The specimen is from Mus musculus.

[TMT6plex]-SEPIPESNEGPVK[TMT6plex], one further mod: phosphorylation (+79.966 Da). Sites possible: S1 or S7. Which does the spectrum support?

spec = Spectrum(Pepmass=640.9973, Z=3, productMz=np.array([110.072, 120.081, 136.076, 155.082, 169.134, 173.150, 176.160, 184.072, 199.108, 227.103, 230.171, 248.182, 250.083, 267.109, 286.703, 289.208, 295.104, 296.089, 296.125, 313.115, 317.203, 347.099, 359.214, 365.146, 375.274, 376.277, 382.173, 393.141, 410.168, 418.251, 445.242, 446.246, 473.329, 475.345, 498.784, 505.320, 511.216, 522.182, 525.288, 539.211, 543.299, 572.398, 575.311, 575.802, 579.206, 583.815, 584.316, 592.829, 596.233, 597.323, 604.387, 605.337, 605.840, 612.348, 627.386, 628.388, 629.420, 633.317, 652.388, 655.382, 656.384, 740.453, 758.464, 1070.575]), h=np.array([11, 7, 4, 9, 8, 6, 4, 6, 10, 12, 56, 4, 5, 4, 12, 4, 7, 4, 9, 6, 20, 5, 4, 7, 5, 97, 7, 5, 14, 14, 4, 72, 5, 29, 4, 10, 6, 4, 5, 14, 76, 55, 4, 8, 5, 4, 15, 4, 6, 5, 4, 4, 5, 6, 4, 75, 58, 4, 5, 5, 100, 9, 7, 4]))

The assignment to S7 agrees with b2 at 446.246, b3 at 543.299 and b4 at 656.384, while the assignment to S1 does not. S7 is the site: [TMT6plex]-SEPIPES[Phospho]NEGPVK[TMT6plex].

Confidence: 99%
Fragment ions: 155.082 internal GP; 199.108 internal EP-28; 227.103 internal EP; 230.171 cleaved tag; 286.703 y3(2+); 289.208 a1; 317.203 b1; 376.277 y1; 418.251 a2; 446.246 b2; 475.345 y2; 525.288 b3-18; 543.299 b3; 572.398 y3; 584.316 y9-98(2+); 628.388 a4; 629.420 y4; 656.384 b4; 740.453 y5-18; 758.464 y5; 1070.575 y8-98